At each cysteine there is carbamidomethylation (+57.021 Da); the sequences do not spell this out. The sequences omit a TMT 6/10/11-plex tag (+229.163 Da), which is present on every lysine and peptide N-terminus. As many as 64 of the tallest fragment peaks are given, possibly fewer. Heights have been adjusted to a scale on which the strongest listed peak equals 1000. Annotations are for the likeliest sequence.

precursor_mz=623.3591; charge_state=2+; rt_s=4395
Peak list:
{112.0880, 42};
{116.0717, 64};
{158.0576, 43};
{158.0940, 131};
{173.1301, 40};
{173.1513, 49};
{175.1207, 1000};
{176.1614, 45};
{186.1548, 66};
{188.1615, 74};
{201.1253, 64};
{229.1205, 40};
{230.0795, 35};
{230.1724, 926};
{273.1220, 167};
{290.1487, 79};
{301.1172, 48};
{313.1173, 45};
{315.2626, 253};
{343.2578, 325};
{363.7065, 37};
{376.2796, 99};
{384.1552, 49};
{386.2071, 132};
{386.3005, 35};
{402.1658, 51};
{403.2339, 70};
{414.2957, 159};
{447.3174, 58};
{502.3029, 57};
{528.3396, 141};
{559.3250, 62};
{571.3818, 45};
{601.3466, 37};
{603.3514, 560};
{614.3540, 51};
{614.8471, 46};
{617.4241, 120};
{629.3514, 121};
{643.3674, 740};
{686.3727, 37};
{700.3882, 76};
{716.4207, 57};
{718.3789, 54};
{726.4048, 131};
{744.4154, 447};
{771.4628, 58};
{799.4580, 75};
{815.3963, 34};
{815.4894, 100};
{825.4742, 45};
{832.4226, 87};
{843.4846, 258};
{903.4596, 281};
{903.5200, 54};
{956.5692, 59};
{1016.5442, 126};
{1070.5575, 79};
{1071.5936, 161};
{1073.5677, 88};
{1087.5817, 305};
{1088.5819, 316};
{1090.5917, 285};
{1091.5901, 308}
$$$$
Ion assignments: 175.12: y1 | 290.15: y2 | 403.23: y3 | 502.30: y4 | 603.35: y5 | 718.38: y6 | 832.42: y7 | 903.46: y8 | 343.26: b1 | 414.30: b2 | 528.34: b3 | 643.37: b4 | 744.42: b5 | 843.48: b6 | 956.57: b7 | 1071.59: b8 | 158.09: y1-NH3 | 273.12: y2-NH3 | 386.21: y3-NH3 | 815.40: y7-NH3 | 726.40: b5-H2O | 825.47: b6-H2O | 315.26: a1 | 386.30: a2 | 716.42: a5 | 815.49: a6 | 614.35: precursor-H2O++ | 614.85: precursor-NH3++ | 173.13: internal TV-CO | 201.13: internal TV | 229.12: internal LD | 230.08: internal ND | 301.12: internal AND | 402.17: internal ANDT | 112.09: imm(R-NH3) | 230.17: intact tag
Putative peptide: LANDTVLDR
ID confidence: 99%
Elemental formula: C50[13C]4H93N14[15N]O18
Mass error: +8.7 ppm
Backbone bonds with an ion: 8 of 8
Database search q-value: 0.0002
Measured neutral mass: 1244.704 Da
Order not shown by the fragments: none

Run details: Material from Desulfitobacterium hafniense DCB-2 was analysed. Sample conditions: strain: DCB-2; material: cells; extract: OFF-Gel peptide fraction; fraction: 01. Proteolytic enzyme: trypsin. Acquisition: HCD on Orbitrap Fusion Lumos.